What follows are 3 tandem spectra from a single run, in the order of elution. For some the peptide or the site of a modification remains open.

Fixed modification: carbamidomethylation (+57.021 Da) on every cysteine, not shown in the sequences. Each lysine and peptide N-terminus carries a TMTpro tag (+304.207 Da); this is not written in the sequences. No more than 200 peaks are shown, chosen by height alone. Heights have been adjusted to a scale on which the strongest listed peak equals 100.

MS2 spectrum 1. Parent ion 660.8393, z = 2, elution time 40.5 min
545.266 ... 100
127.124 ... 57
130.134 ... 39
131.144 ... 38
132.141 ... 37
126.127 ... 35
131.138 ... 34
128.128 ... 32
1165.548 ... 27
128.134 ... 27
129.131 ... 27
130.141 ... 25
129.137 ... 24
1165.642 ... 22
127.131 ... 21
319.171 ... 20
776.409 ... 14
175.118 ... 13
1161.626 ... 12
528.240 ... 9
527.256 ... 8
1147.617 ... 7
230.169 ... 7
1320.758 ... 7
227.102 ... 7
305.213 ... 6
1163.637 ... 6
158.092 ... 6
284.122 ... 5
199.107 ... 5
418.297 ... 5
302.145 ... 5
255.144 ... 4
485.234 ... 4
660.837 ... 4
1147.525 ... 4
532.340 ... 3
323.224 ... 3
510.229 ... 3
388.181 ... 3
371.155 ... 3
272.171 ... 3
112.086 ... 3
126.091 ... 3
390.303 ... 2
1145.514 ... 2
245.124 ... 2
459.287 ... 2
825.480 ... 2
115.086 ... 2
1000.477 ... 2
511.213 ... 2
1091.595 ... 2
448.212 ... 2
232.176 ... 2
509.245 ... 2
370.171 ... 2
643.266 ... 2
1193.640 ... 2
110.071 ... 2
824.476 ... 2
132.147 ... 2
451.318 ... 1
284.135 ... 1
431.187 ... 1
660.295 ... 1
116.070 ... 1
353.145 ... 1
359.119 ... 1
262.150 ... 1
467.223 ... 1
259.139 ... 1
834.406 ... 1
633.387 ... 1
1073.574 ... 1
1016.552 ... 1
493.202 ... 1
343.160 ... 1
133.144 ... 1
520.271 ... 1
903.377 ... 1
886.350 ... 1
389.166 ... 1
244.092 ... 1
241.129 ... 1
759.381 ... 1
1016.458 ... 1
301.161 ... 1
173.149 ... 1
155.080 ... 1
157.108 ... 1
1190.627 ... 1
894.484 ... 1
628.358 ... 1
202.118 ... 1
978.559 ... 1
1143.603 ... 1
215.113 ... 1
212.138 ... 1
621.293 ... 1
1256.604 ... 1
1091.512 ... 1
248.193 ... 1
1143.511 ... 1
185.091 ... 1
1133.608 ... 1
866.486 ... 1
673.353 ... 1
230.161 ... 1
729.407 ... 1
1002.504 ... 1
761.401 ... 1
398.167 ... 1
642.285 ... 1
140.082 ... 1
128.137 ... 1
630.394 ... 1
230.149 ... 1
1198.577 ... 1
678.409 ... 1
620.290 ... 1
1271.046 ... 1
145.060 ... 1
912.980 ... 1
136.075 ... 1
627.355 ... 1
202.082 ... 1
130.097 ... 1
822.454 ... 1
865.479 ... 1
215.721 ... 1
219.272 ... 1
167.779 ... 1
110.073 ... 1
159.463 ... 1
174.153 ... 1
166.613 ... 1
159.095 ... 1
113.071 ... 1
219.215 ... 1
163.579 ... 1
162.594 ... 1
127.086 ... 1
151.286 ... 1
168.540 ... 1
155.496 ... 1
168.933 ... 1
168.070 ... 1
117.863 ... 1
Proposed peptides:
1. LNEDPEGSR | secure, 99%
PTMs: only the fixed ones
Precursor error: -0.1 ppm
Backbone bonds with an ion: 7 of 8
Neutral mass: 1319.664 Da
Assignments: 112.086 = immonium R-NH3 | 126.127 = reporter | 127.124 = reporter | 127.131 = reporter | 128.128 = reporter | 128.134 = reporter | 128.137 = reporter | 129.131 = reporter | 129.137 = reporter | 130.134 = reporter | 130.141 = reporter | 131.138 = reporter | 131.144 = reporter | 132.141 = reporter | 132.147 = reporter | 133.144 = reporter | 145.060 = int(GS) | 157.108 = y1-H2O | 158.092 = y1-NH3 | 159.095 = y1-NH3 M+1 | 175.118 = y1 | 199.107 = int(PE-CO) | 227.102 = int(PE) | 244.092 = int(NE) | 245.124 = y2-NH3 | 262.150 = y2 | 284.122 = int(PEG) | 301.161 = y3-H2O | 302.145 = y3-NH3 | 305.213 = cleaved tag | 319.171 = y3 | 359.119 = int(NED) | 371.155 = int(PEGS) | 390.303 = a1 | 418.297 = b1 | 431.187 = y4-NH3 | 448.212 = y4 | 527.256 = y5-H2O | 528.240 = y5-NH3 | 532.340 = b2 | 545.266 = y5 | 633.387 = a3 | 642.285 = y6-H2O | 643.266 = y6-NH3 | 660.837 = precursor++ | 759.381 = b4-NH3 | 776.409 = b4 | 886.350 = y8-NH3 | 903.377 = y8 | 1002.504 = b6

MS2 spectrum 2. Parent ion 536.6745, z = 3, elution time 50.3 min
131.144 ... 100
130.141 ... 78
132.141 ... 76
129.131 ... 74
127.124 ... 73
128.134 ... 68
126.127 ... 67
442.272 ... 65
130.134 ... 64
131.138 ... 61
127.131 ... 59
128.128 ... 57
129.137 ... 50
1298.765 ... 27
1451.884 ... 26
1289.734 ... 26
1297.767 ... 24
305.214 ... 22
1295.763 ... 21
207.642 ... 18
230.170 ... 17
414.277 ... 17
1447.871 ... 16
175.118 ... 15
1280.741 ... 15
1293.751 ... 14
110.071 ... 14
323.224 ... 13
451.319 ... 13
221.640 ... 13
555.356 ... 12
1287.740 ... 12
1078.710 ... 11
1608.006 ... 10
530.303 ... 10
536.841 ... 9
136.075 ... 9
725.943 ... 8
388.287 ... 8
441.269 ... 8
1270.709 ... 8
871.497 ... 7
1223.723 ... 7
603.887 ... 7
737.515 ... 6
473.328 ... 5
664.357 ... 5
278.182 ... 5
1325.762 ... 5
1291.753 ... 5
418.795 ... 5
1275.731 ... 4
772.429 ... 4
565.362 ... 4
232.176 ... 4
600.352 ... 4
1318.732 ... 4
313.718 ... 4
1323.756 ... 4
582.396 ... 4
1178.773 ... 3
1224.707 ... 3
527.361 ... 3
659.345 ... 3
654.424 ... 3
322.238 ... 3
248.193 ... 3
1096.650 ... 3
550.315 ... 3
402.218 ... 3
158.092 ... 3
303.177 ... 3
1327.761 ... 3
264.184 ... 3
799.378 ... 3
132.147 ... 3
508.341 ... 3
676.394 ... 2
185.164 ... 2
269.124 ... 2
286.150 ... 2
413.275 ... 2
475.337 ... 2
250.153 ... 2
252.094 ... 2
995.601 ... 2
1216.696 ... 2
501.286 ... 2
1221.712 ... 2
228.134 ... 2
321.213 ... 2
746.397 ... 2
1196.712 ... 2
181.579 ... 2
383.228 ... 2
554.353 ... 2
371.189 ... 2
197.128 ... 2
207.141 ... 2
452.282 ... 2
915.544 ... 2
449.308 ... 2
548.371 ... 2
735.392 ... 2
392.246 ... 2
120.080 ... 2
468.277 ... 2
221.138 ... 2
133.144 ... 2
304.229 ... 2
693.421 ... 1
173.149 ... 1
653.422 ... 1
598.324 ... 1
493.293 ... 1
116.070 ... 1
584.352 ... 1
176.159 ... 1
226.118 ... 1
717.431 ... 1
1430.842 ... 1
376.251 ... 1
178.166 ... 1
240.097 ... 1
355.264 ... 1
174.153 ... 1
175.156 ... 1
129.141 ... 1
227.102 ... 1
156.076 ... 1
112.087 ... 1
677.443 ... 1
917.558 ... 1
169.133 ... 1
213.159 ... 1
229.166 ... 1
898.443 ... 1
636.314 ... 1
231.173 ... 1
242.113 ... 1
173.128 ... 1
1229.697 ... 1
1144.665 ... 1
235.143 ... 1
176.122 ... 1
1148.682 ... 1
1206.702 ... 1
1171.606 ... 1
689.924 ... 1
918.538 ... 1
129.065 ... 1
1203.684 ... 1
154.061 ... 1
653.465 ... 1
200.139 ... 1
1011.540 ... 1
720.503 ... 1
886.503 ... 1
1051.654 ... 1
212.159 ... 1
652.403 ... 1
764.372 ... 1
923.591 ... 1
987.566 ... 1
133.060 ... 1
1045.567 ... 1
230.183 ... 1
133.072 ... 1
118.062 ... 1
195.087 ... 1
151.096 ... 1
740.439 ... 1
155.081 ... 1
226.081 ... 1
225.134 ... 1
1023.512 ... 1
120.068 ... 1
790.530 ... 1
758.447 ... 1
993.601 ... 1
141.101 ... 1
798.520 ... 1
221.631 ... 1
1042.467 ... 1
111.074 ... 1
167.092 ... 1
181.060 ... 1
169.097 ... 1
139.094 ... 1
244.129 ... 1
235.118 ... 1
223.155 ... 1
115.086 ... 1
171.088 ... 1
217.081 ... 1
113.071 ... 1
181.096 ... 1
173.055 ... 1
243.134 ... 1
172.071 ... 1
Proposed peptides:
1. KVLQEVQR | favoured, 65%
2. KVLEQVQR | outside chance, 20%
Neutral mass: 1607.002 Da
Assignments (first sequence): 112.087 = immonium R-NH3 | 126.127 = reporter | 127.124 = reporter | 127.131 = reporter | 128.128 = reporter | 128.134 = reporter | 129.131 = reporter | 129.137 = reporter | 129.141 = reporter | 130.134 = reporter | 130.141 = reporter | 131.138 = reporter | 131.144 = reporter | 132.141 = reporter | 132.147 = reporter | 133.144 = reporter | 158.092 = y1-NH3 | 175.118 = y1 | 176.122 = y1 M+1 | 286.150 = y2-NH3 | 303.177 = y2 | 305.214 = cleaved tag | 418.795 = b2++ | 475.337 = b3++ | 603.887 = b5++ | 653.422 = b6++ | 659.345 = y5 | 737.515 = b1 | 772.429 = y6 | 871.497 = y7 | 1608.006 = precursor

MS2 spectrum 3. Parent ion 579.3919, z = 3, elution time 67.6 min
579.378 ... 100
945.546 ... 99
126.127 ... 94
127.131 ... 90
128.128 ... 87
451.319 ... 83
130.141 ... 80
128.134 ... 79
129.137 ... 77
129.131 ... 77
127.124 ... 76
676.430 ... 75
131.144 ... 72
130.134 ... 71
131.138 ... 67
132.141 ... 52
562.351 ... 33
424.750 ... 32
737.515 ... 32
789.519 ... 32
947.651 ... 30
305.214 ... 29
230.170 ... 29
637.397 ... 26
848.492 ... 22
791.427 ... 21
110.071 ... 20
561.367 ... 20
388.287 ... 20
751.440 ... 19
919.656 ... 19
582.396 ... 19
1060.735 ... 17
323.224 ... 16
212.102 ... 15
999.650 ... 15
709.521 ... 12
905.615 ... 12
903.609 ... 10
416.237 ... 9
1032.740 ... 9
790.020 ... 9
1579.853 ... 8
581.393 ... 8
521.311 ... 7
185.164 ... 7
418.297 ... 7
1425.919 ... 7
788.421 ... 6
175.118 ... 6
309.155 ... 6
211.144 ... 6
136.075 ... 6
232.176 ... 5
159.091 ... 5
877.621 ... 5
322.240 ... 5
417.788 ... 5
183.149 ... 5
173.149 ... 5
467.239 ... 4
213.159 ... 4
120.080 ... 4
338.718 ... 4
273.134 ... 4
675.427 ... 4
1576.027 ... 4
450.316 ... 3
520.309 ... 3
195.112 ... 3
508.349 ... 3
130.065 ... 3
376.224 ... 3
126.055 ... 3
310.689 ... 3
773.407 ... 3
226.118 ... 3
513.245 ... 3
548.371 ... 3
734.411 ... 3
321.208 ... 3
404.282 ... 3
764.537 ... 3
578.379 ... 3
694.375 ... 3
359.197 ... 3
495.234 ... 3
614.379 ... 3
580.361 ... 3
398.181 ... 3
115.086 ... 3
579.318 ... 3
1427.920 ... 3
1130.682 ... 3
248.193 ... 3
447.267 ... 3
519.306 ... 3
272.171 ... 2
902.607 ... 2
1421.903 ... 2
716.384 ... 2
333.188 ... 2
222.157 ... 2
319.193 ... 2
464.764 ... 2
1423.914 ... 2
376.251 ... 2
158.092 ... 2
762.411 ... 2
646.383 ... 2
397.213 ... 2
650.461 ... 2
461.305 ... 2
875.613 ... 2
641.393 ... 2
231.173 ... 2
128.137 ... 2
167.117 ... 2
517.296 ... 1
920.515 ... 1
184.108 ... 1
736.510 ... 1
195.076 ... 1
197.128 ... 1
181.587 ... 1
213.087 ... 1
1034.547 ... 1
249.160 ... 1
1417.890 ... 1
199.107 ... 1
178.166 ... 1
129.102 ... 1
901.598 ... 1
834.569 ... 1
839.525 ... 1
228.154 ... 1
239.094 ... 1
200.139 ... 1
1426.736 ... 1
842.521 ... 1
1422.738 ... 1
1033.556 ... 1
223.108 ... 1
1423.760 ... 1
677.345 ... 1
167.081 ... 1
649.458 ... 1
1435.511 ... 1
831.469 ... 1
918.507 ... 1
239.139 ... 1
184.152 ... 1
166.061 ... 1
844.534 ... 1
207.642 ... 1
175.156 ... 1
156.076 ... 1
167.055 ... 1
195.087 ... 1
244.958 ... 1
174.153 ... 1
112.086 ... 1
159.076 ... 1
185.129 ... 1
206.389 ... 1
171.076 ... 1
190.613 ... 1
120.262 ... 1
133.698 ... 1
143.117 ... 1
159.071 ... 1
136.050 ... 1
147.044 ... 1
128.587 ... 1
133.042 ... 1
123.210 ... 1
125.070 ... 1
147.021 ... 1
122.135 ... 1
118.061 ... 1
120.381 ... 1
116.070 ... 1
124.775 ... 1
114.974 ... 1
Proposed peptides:
1. KPIIPQK | probable, 95%
PTMs: only the fixed ones
Precursor error: -0.2 ppm
Backbone bonds with an ion: 5 of 6
Neutral mass: 1735.154 Da
Assignments: 126.127 = reporter | 127.124 = reporter | 127.131 = reporter | 128.128 = reporter | 128.134 = reporter | 128.137 = reporter | 129.131 = reporter | 129.137 = reporter | 130.134 = reporter | 130.141 = reporter | 131.138 = reporter | 131.144 = reporter | 132.141 = reporter | 305.214 = cleaved tag | 338.718 = y3++ | 417.788 = b2++ | 451.319 = y1 | 561.367 = y2-H2O | 562.351 = y2-NH3 | 676.430 = y3 | 709.521 = a1 | 737.515 = b1 | 789.519 = y4 | 834.569 = b2 | 919.656 = a3 | 947.651 = b3 | 999.650 = y6 | 1032.740 = a4 | 1060.735 = b4

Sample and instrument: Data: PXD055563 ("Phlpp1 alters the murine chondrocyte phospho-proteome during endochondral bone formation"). Sample: Mus musculus. Conditions of this sample: material: chondrocytes; extract: total protein (unenriched); fraction: 12. Proteins were digested with trypsin. The instrument used was Orbitrap Fusion Lumos.